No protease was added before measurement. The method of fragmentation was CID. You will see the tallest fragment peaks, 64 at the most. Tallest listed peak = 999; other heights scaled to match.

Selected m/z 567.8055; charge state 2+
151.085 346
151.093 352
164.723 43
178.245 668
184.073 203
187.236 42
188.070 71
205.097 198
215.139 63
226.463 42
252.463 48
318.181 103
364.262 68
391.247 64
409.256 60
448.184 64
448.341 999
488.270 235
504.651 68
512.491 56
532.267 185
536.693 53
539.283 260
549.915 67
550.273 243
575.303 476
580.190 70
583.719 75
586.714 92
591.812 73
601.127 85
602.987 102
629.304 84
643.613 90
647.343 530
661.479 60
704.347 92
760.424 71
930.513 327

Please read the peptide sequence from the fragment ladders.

The precursor, m/z 567.8055 with charge state 2+, has neutral mass 1133.596 Da.

The y series goes from the C-terminus, and its starting value is water plus a proton (19.018):
y1 205.097: +186.079 = W
y2 318.181: +113.084 = L/I
y ion 647.343: +329.162 = a gap, left open
y ion 760.424: +113.081 = L/I
Subtract the last y ion from the whole peptide (MH+): 374.18 = a gap, left open

Start at 1.007 (a proton) and follow the b series from the N-terminus:
b ion 488.270: +487.263 = a gap, left open
b ion 575.303: +87.033 = S
b ion 704.347: +129.044 = E
b ion 930.513: +226.166 = possibly L/I + L/I
Spacing between the final b ion and MH+ minus water: 186.08 = W

Across the two ladders, b 704.347 to the complement of y 318.181: 113.08 = L/I

What the steps support is <374.18>LSELLW; they leave the rest open. L = Leu or Ile.

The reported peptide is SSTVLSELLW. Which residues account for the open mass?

374.18 Da is SSTV, whose residues add up to 374.180.
Its calculated mass is 1133.597 Da, and the precursor gives 1133.596.

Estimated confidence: firm
Peak labels:
ion	m/z
y1	205.097
y2	318.181
y5	647.343
y6	760.424
b5	488.270
b6	575.303
b7	704.347
b9	930.513